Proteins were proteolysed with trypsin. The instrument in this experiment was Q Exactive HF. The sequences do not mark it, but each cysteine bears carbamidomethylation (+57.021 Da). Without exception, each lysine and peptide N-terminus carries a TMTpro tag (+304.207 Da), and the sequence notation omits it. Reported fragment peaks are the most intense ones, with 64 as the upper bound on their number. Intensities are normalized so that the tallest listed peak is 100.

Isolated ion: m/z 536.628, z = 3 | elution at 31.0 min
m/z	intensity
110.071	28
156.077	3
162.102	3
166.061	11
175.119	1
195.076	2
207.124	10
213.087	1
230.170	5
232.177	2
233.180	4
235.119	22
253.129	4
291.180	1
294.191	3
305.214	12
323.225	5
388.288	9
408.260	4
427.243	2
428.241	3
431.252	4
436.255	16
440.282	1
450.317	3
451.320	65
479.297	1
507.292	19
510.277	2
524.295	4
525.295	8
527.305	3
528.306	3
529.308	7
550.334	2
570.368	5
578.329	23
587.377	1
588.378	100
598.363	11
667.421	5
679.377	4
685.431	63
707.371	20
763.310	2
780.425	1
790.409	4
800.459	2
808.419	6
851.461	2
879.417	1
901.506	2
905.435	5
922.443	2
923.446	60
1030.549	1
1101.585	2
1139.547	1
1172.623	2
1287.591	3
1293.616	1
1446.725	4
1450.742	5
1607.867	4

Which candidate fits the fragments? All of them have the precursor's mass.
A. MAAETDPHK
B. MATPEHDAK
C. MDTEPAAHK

(A)
Match counts for b and y ions: 14 for A, 5 for B and 5 for C.

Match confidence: confident, 99%
Peak assignments:
451.320: y1
588.378: y2
685.431: y3
800.459: y4
901.506: y5
1030.549: y6
1101.585: y7
1172.623: y8
436.255: b1
507.292: b2
578.329: b3
707.371: b4
808.419: b5
923.446: b6
570.368: y2-H2O
667.421: y3-H2O
790.409: b5-H2O
905.435: b6-H2O
1139.547: b8-H2O
408.260: a1
479.297: a2
550.334: a3
679.377: a4
780.425: a5
1607.867: parent
207.124: internal PH-CO
213.087: internal DP
235.119: internal PH
110.071: imm(H)
305.214: cleaved tag